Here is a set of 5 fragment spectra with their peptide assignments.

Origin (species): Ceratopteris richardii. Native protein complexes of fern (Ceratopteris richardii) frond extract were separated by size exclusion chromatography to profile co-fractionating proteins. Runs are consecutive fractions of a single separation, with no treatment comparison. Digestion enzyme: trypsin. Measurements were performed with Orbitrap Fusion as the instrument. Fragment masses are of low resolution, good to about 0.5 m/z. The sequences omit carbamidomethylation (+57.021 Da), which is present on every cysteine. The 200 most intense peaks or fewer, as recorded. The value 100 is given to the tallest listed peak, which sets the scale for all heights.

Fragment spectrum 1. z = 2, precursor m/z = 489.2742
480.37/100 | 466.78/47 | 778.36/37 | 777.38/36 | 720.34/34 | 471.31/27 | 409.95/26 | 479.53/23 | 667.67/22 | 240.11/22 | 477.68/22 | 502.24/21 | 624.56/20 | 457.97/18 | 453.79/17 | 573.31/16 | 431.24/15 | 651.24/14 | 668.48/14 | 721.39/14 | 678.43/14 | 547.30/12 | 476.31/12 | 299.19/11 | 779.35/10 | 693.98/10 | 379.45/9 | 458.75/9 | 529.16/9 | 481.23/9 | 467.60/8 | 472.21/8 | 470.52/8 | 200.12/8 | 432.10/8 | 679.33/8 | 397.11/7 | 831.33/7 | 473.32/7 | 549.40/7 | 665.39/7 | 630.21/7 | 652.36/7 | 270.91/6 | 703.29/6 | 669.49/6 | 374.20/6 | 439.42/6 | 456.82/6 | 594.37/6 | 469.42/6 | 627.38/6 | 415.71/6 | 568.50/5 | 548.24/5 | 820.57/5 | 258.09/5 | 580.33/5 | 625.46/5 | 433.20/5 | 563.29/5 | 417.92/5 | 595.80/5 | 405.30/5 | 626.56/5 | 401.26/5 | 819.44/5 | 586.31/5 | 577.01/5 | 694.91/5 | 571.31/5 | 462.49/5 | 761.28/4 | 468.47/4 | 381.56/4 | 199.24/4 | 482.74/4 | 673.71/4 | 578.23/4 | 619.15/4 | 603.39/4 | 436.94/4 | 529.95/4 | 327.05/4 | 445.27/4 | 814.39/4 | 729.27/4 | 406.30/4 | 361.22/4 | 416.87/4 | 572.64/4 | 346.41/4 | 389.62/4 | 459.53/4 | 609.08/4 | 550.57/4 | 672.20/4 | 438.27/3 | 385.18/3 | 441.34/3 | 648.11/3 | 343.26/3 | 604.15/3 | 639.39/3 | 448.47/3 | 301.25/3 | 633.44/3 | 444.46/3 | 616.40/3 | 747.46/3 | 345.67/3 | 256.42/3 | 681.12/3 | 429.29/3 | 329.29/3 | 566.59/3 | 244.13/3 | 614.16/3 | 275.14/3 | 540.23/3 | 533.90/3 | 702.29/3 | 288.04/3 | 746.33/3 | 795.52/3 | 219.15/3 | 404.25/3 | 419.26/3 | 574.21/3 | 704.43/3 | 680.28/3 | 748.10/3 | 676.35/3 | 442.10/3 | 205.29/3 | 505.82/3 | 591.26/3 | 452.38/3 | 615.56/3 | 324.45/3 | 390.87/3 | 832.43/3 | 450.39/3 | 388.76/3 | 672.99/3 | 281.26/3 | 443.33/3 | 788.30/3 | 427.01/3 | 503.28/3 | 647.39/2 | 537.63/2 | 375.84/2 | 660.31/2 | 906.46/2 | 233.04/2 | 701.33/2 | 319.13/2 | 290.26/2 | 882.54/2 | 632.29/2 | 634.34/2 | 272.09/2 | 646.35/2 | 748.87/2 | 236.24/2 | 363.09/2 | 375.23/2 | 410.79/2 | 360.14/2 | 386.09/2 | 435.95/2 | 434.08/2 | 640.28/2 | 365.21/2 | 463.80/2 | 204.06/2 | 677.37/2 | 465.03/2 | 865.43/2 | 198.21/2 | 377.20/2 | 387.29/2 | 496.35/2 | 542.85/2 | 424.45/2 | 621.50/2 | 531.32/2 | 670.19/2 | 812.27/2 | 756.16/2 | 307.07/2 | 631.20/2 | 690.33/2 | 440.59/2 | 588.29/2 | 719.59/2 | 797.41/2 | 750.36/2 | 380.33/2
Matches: {"ASVFAAGVQK": "very high"}
Mods: none
Calculated monoisotopic mass: 976.5342 Da
Explained peaks: b(3)-H2O+ (240.11); y(2)+ (275.14); y(3)+ (374.20); y(3)+ 13C (375.23); y(4)+ (431.24); y(9)++ (453.79); b(5)+ (476.31); precursor-H2O++ (480.37); y(5)+ (502.24); y(5)+ 13C (503.28); b(6)-H2O+ (529.16); b(6)+ (547.30); b(6)+ 13C (548.24); y(6)+ (573.31); y(6)+ 13C (574.21); y(7)+ (720.34); y(7)+ 13C (721.39); y(8)+ (819.44); y(9)+ (906.46)

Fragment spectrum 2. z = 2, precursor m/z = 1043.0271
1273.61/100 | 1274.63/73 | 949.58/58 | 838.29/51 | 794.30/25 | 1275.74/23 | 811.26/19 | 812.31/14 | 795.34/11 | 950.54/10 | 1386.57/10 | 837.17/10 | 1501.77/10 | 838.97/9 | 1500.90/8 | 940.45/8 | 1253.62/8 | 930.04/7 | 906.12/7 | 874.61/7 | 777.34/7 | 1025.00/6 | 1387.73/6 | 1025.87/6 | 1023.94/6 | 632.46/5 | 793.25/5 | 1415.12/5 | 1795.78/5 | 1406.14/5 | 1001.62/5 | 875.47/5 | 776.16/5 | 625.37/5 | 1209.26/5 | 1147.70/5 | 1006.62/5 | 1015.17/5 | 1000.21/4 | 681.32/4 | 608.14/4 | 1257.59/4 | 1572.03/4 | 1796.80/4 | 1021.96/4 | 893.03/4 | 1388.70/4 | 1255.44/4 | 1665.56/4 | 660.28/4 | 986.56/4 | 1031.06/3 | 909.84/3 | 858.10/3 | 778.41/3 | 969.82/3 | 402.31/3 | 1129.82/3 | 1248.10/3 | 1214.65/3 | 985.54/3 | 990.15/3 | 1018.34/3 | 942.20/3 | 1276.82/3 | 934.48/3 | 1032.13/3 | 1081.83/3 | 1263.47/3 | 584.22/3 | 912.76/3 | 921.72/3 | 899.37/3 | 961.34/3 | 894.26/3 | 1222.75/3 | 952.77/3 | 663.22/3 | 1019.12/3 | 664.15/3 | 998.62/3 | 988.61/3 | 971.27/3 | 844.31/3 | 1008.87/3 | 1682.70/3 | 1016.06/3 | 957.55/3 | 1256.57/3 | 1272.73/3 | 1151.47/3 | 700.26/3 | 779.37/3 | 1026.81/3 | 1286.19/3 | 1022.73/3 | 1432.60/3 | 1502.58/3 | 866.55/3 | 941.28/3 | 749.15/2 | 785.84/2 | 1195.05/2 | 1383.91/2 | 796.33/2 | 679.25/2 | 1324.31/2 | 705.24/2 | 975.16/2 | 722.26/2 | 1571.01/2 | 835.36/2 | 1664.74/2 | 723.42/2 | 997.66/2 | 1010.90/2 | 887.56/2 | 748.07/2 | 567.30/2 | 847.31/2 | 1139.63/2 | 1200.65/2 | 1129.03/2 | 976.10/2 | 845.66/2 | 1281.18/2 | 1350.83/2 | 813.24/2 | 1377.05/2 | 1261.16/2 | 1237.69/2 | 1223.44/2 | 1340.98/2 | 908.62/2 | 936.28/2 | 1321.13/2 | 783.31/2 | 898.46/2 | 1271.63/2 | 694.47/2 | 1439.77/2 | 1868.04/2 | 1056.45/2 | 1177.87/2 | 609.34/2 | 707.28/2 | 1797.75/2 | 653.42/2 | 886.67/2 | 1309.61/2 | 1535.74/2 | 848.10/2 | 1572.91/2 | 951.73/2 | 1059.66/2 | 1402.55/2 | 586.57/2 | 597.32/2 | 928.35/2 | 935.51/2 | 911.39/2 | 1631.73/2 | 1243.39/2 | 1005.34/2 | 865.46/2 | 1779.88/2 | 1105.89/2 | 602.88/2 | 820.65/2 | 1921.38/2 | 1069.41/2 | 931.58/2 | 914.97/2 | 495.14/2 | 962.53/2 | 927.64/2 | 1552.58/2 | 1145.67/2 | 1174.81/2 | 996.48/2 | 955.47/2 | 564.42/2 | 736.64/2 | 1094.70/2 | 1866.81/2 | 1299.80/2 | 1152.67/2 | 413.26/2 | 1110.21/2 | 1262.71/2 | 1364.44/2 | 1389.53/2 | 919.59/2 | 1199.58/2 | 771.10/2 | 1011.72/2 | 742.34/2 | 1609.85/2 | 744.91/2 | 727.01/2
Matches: {"DAPDNANLPQNSFNAIIAAK via the M+1 peak": "high"}
Mods: none
Calculated monoisotopic mass: 2083.0334 Da
Explained peaks: y(4)+ (402.31); b(6)+ (584.22); b(7)-NH3+ (681.32); y(7)+ (700.26); a(8)+ (783.31); b(8)-H2O+ (793.25); b(8)-NH3+ (794.30); b(8)-NH3+ 13C (795.34); b(8)+ (811.26); y(8)+ (847.31); y(9)+ (934.48); y(9)+ 13C (935.51); y(18)-H2O++ (940.45); y(18)++ (949.58); b(10)-H2O+ (1018.34); y(12)+ (1273.61); y(12)+ 13C (1274.63); y(13)+ (1386.57); y(13)+ 13C (1387.73); y(14)+ (1500.90); b(16)-H2O+ (1664.74); b(16)+ (1682.70); b(17)+ (1795.78); b(17)+ 13C (1796.80)

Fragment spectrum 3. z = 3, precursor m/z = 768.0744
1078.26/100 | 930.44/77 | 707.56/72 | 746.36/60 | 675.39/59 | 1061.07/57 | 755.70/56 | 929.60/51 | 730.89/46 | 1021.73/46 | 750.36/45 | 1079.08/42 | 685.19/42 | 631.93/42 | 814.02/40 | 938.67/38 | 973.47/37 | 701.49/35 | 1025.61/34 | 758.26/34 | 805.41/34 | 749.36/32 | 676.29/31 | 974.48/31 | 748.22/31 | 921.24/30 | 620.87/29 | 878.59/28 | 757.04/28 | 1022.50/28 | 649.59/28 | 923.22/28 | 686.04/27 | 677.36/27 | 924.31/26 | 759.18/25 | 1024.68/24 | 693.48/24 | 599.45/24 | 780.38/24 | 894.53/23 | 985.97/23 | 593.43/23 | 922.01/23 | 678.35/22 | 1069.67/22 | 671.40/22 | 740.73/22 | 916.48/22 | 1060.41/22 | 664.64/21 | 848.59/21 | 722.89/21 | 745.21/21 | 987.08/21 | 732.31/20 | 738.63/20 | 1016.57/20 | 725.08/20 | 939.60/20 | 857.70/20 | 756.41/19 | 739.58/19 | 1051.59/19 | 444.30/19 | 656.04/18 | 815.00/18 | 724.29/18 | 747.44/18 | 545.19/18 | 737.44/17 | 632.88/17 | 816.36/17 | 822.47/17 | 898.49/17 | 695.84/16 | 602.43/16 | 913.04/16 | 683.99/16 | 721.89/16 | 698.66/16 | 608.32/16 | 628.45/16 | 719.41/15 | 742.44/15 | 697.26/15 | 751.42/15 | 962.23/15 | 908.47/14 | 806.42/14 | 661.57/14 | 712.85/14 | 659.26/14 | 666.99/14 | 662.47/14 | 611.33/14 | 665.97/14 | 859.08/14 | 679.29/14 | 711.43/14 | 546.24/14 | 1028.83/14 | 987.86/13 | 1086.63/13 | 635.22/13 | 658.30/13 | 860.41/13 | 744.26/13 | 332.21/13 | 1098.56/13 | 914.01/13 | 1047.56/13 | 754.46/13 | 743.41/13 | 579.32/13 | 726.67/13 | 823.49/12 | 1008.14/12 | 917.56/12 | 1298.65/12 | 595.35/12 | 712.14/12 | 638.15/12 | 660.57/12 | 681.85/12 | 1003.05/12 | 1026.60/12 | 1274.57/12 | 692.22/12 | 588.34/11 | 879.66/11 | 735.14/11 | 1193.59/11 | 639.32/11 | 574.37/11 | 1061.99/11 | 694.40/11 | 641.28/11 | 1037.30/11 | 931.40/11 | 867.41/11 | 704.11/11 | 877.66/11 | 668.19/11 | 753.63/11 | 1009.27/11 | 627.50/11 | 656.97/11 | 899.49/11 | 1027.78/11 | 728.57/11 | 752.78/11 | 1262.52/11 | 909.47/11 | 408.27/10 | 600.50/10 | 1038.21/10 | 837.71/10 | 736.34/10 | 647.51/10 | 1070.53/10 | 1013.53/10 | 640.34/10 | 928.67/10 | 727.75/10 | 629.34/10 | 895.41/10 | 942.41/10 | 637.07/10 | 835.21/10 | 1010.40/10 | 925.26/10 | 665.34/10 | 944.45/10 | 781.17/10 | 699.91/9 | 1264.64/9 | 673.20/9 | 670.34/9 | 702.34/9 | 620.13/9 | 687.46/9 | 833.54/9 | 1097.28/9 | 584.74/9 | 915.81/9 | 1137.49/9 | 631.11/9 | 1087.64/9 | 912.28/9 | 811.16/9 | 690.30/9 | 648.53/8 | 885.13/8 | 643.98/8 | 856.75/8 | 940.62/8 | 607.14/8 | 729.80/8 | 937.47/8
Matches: {"YGASEIHTVASVIGGIASQEAIK via the M+1 peak": "very high"}
Mods: none
Calculated monoisotopic mass: 2300.2012 Da
Explained peaks: y(5)+ (588.34); y(6)+ (675.39); y(6)+ 13C (676.29); b(14)++ (693.48); y(15)++ or b(15)++ (721.89); y(7)+ (746.36); y(7)+ 13C (747.44); b(7)+ (758.26); b(17)++ (814.02); y(9)+ (916.48); y(9)+ 13C (917.56); y(19)++ (962.23); y(10)+ (973.47); b(21)++ (1021.73); b(22)++ (1078.26); y(11)+ (1086.63); y(11)+ 13C (1087.64)

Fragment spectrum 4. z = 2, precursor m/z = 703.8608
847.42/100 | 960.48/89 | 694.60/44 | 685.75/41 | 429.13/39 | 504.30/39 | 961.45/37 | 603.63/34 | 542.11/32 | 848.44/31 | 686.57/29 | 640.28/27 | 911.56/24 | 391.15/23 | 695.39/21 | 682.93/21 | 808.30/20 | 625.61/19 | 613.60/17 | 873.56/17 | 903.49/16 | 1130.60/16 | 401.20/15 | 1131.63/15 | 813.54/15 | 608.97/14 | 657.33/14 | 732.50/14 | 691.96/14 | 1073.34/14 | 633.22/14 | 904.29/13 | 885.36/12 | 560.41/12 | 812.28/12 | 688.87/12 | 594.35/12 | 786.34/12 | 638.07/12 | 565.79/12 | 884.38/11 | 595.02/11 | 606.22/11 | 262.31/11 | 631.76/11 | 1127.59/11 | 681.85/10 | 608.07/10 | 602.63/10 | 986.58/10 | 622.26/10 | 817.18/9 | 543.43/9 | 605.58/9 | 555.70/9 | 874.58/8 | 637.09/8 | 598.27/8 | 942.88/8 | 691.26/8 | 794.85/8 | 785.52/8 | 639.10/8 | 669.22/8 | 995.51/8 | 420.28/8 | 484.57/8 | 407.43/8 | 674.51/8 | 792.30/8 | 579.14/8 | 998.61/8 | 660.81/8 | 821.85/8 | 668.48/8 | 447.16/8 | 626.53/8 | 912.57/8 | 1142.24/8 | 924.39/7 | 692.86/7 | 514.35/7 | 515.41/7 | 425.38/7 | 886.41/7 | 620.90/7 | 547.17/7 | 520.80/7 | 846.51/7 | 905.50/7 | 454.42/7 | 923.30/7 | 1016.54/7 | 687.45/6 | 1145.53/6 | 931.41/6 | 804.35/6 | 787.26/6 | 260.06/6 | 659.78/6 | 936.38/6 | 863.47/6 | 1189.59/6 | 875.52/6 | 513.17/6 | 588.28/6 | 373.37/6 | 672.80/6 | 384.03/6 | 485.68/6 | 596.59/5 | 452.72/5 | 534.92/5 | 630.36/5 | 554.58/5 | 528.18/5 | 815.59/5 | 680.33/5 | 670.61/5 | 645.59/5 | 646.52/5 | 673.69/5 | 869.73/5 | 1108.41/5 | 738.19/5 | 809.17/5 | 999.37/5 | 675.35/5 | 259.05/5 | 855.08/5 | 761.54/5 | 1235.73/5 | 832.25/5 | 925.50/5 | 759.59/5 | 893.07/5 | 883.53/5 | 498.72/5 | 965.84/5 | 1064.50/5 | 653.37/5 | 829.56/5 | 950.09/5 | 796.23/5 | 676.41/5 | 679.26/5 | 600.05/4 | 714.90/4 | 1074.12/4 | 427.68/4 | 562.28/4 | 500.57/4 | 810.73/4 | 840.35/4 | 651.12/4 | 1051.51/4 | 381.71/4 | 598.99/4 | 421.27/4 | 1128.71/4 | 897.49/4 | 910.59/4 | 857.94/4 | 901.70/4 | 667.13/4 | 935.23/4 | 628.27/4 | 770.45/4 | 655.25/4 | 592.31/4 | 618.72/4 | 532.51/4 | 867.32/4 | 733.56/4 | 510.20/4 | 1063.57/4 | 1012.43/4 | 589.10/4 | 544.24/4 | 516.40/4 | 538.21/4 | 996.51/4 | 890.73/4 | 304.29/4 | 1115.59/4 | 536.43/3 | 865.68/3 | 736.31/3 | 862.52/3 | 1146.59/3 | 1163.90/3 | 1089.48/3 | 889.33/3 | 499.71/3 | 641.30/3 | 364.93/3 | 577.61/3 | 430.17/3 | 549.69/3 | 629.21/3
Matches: {"EFGLIDEVIESR": "very high"}
Mods: none
Calculated monoisotopic mass: 1405.7089 Da
Explained peaks: y(2)+ (262.31); y(3)+ (391.15); b(4)-H2O+ (429.13); b(4)-H2O+ 13C (430.17); b(4)+ (447.16); y(4)+ (504.30); b(5)+ (560.41); y(10)++ (565.79); b(6)-H2O+ (657.33); precursor-H2O++ (694.60); y(6)+ (732.50); y(6)+ 13C (733.56); b(7)-H2O+ (786.34); b(7)-H2O+ 13C (787.26); b(7)+ (804.35); y(7)+ (847.42); y(7)+ 13C (848.44); b(8)-H2O+ (885.36); b(8)-H2O+ 13C (886.41); b(8)+ (903.49); y(8)+ (960.48); y(8)+ 13C (961.45); b(9)+ (1016.54); b(10)-H2O+ (1127.59); b(10)-H2O+ 13C (1128.71); y(10)+ (1130.60); y(10)+ 13C (1131.63); b(10)+ (1145.53); b(10)+ 13C (1146.59)

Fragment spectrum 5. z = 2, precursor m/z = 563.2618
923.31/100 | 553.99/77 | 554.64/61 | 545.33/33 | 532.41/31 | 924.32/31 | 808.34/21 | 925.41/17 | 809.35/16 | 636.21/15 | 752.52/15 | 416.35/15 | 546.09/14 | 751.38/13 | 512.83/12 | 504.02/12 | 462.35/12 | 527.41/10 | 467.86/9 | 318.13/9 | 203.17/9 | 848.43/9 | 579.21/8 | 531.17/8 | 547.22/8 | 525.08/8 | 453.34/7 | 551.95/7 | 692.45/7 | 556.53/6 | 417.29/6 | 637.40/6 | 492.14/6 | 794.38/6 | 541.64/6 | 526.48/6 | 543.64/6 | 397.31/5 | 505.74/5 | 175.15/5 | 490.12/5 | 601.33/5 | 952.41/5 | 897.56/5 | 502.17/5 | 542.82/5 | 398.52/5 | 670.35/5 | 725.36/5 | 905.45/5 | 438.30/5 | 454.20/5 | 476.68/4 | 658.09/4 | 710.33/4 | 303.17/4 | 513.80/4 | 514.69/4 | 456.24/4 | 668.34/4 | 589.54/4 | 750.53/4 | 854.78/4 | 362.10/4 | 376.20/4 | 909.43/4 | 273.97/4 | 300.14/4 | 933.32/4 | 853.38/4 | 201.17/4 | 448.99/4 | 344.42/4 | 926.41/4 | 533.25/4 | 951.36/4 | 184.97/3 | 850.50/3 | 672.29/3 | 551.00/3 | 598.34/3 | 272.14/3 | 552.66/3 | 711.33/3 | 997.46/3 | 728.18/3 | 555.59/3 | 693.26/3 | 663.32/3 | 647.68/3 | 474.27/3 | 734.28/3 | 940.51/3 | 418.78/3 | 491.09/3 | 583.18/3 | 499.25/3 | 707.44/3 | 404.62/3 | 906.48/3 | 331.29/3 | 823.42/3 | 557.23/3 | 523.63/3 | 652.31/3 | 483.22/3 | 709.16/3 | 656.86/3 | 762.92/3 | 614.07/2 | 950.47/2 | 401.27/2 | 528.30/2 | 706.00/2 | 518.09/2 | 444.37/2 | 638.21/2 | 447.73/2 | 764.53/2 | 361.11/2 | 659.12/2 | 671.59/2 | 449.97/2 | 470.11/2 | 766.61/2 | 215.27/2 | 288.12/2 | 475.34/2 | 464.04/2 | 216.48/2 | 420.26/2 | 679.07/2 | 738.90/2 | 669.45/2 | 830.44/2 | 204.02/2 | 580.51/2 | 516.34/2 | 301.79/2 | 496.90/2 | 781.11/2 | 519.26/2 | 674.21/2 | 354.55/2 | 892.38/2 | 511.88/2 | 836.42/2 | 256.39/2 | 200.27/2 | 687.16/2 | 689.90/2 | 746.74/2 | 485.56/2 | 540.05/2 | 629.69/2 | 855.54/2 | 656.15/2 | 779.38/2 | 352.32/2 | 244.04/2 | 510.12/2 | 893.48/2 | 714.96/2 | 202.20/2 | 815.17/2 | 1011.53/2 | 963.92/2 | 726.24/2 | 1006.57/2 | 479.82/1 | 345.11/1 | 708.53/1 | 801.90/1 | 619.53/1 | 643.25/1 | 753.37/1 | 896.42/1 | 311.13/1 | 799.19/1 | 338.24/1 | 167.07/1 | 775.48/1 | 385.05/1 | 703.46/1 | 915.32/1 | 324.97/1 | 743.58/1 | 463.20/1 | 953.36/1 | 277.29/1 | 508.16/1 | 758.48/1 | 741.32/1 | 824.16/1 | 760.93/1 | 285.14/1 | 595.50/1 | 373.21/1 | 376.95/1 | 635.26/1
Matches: {"TTDGN[Deamidated]GYLQR": "very high"}
Mods: deamidation on N5
Calculated monoisotopic mass: 1124.5098 Da
Explained peaks: b(2)+ (203.17); b(3)-H2O+ (300.14); y(2)+ (303.17); b(3)+ (318.13); y(3)+ (416.35); y(8)++ (462.35); b(5)+ (490.12); y(9)++ (512.83); precursor-H2O++ (553.99); y(4)+ (579.21); y(5)+ (636.21); y(5)+ 13C (637.40); b(7)+ (710.33); y(6)+ (751.38); y(7)+ (808.34); b(8)+ (823.42); y(8)+ (923.31); y(8)+ 13C (924.32); b(9)+ (951.36)